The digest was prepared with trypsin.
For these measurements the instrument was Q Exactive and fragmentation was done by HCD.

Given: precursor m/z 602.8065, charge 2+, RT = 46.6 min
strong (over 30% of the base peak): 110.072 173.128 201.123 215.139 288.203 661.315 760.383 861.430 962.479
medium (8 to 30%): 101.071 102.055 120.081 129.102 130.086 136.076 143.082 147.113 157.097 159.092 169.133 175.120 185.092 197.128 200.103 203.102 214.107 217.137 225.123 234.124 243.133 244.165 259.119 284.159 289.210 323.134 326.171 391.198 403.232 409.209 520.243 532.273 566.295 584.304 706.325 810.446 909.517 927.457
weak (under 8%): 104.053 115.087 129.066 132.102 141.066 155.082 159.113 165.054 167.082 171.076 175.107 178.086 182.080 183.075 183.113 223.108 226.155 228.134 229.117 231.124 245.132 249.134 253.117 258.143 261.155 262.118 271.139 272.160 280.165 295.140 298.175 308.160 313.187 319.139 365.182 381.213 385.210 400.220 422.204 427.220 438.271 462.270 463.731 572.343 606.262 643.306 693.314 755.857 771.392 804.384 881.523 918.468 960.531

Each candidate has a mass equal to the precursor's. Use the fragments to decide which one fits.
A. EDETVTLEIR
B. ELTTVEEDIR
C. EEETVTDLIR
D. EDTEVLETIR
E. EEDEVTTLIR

Candidate B. Matched ions (b and y): 3 for A, 9 for B, 2 for C, 3 for D and 2 for E.

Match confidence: 99%
What each peak is: [(102.055, "a1"), (175.120, "y1"), (215.139, "a2"), (225.123, "b2-H2O"), (243.133, "b2"), (288.203, "y2"), (326.171, "b3-H2O"), (403.232, "y3"), (427.220, "b4-H2O"), (532.273, "y4"), (643.306, "y5-H2O"), (661.315, "y5"), (760.383, "y6"), (861.430, "y7"), (962.479, "y8")]